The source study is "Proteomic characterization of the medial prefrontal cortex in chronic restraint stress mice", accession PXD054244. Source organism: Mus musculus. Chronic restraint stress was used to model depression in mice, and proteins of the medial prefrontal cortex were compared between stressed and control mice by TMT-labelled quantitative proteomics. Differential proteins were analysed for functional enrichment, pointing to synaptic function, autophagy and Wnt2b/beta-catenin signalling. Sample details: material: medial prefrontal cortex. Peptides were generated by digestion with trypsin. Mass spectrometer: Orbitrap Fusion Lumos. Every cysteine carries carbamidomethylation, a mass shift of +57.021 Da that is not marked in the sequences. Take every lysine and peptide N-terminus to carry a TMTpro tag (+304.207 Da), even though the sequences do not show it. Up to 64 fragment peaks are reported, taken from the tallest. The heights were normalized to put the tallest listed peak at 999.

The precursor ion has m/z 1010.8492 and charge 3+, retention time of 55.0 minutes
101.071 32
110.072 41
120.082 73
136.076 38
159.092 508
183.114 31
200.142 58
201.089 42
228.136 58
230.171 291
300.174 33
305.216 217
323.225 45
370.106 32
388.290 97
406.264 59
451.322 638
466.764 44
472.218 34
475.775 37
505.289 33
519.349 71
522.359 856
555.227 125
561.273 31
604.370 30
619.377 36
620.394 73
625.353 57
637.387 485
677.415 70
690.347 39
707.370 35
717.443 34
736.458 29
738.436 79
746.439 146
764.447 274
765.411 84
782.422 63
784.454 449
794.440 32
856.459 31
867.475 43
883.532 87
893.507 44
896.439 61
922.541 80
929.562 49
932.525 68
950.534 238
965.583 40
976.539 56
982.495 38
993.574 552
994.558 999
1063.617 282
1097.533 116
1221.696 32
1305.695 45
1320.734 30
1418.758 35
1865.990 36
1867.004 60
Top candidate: TITGSWLWAAEEGNIDDETGEK - 0.99
PTMs: only the fixed ones; Theoretical neutral mass: 3029.5115 Da; Mass error: +4.7 ppm; Intensity explained: 41%; Cleavages seen: 13 of 21; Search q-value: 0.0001; Species: Mus musculus; Observed mass: 3029.526 Da; Order not shown by the fragments: W8-A9, A10-I15, G20-E21
Peak identities:
y1 451.322
imm. W 159.092
y3 637.387
b7 1063.617
b5 764.447
b6 950.534
whole tag 305.216
b5-H2O 746.439
y7 1097.533
a6 922.541
y4 738.436
b3 620.394
b2 519.349
b4 677.415
b6-H2O 932.525
b1 406.264
y5 867.475
y3-H2O 619.377
b9 1320.734
a5 736.458